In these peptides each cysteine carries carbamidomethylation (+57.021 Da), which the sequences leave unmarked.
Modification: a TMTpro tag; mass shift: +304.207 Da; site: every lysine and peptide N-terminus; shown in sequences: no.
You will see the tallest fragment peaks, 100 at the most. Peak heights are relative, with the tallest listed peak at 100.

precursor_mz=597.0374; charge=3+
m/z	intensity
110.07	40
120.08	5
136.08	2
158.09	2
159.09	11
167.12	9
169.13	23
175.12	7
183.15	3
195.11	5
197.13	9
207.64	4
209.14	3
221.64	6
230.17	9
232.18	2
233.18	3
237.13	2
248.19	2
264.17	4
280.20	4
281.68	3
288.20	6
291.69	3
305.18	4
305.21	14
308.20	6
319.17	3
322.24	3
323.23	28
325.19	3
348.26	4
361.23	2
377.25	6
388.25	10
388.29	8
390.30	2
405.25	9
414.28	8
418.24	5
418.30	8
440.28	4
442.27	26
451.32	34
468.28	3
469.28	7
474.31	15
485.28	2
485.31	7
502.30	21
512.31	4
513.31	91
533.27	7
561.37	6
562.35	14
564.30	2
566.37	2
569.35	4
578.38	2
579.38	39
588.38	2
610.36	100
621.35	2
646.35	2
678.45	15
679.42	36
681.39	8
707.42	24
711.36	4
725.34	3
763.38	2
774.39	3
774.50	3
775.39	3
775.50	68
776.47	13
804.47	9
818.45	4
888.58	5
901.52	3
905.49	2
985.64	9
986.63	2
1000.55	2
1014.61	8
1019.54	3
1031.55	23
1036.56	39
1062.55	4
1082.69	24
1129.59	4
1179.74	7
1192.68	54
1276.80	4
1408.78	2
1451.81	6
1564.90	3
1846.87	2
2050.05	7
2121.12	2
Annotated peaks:
y1 +K 451.32
y2 +Q 579.38
y3 +V 678.45
y4 +P 775.50
y4(2+) 388.25
y5 +L 888.58
y6 +P 985.64
y7 +P 1082.69
y8 +P 1179.74
y9 +P 1276.80
b1 +H 442.27
b1(2+) 221.64
b2 +A 513.31
b3 +P 610.36
b4 +P 707.42
b5 +P 804.47
b6 +P 901.52
b7 +L 1014.61
y2-H2O 561.37
y2-NH3 562.35
y2-NH3(2+) 281.68
a1 414.28
a2 485.31
a4 679.42
a5 776.47
internal PP-CO 167.12
internal PV-CO 169.13
internal PP 195.11
internal PV 197.13
internal PPL 308.20
internal PVQ 325.19
internal PPPL 405.25
internal PPPPL 502.30
immonium H 110.07
intact tag 305.21
Best match: HAPPPPLPVQK
Posterior probability: 0.99
Alternatives: none close
Formula: C72[13C]14H139N17[15N]4O19
Error: -0.2 ppm
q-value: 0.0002
Measured neutral mass: 1788.090 Da
Order taken from the database: none

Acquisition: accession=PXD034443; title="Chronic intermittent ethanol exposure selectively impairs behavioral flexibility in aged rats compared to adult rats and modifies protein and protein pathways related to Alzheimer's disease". Taxonomy: Rattus norvegicus. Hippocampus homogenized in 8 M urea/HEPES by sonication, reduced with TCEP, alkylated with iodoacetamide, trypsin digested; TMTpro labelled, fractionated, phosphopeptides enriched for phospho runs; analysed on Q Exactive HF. Conditions of this sample: material: hippocampus; time: young adult (8 weeks old at start); tmt mix: ethanol gavage and water gavage rats; fraction: 10. Protease for the digest: trypsin. The peptides were measured on Q Exactive HF.